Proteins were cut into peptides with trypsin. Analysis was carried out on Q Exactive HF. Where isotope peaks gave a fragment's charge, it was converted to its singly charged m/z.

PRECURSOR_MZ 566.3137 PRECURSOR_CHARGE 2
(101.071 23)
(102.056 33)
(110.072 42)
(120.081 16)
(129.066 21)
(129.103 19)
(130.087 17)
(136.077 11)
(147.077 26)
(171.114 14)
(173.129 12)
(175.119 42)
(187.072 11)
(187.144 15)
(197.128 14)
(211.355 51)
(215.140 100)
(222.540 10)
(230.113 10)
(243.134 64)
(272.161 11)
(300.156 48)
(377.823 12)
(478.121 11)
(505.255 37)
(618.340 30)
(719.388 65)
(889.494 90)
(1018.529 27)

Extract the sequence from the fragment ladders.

With a charge of 2+, the precursor at m/z 566.3137 amounts to 1130.613 Da as a neutral molecule.

y series, read from the C-terminus, starting from water plus a proton (19.018):
y1 175.119: +156.101 = R
y ion 505.255: +330.136 = a gap, left open
y ion 618.340: +113.085 = L/I
y ion 719.388: +101.048 = T
y ion 889.494: +170.106 = a mass that would fit A + V, or G + L/I
y ion 1018.529: +129.035 = E
Going from the last y ion to the whole peptide (MH+): 113.09 = L/I

b series from the N-terminal end, starting value H+ (1.007):
b2 243.134: +242.127 = a mass that would fit E + L/I, or K + N
b3 300.156: +57.022 = G

Joining the ladders at b 300.156 and y 719.388: 113.08 = L/I

These singly charged ions give only part of the sequence: LEGLTL<gap 330.136>R. L = Leu or Ile.

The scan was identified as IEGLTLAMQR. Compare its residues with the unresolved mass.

AMQ weighs 330.136, for the gap of 330.136.
Total: 1130.612 Da calculated, 1130.613 Da from the precursor.

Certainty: high, 99%
Fragment assignments: 175.12 (y1) | 505.26 (y4) | 618.34 (y5) | 719.39 (y6) | 889.49 (y8) | 1018.53 (y9) | 243.13 (b2) | 300.16 (b3) | 215.14 (a2) | 272.16 (a3) | 171.11 (internal GL) | 187.07 (internal EG) | 101.07 (immonium Q) | 102.06 (immonium E)